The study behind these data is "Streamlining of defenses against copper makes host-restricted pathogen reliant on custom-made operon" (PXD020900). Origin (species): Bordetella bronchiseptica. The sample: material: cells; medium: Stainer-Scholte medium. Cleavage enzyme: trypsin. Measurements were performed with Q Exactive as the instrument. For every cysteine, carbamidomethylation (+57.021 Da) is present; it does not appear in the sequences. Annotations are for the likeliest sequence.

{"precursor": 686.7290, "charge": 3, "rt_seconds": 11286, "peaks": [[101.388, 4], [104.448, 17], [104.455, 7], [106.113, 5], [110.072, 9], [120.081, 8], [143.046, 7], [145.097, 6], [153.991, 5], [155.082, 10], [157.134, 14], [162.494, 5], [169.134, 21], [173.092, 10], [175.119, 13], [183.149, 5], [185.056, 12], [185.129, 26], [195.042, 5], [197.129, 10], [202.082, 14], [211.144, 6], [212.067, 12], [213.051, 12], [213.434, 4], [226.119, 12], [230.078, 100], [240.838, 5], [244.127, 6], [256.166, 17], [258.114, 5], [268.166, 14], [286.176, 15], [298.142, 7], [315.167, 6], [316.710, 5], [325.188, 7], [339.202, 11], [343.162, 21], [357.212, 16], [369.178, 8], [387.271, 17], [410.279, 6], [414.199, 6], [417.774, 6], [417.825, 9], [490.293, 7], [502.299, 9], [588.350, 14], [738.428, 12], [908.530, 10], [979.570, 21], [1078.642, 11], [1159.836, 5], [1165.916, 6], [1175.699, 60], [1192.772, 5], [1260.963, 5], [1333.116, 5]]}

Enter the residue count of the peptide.
It contains 20 residues.

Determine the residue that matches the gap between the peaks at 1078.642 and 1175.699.
The residue matching the gap of 97.057 is proline (P), residue mass 97.053.

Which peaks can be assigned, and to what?
- b2, 230.078
- y11, 1175.699
- int(LA), 185.129
- b3, 343.162
- int(PV-CO), 169.134
- y9, 979.570
- int(ALA), 256.166
- y3, 387.271
- int(LATA), 357.212
- int(LAT), 286.176
- int(PVA), 268.166
- int(LA-CO), 157.134
- y11^2+, 588.350
- a2, 202.082
- y1, 175.119
- b2-H2O, 212.067
- b2-NH3, 213.051
- int(ATA-H2O), 226.119
- y6, 738.428
- y10, 1078.642
- y8, 908.530
- int(AT), 173.092
- int(PV), 197.129
- int(AT-H2O), 155.082
- immonium H, 110.072
- y4, 502.299
- int(PVAG), 325.188
- y9^2+, 490.293
- int(LP), 211.144
- a3, 315.167
- b4, 414.199
- int(AT-CO), 145.097
- int(ATA), 244.127
- int(LP-CO), 183.149

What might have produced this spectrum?
1. DNLATALALPVAGLHVDLVR, 0.99

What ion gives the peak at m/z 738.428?
For m/z 738.428, the assignment is y6: the last 6 residues (HVDLVR), charge 1+.

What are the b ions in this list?
b2, b3 and b4.

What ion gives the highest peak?
m/z: 230.078 | Ion: b2 | Description: the first 2 residues (DN), charge 1+

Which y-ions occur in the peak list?
y1, y3, y4, y6, y8, y9, y10 and y11.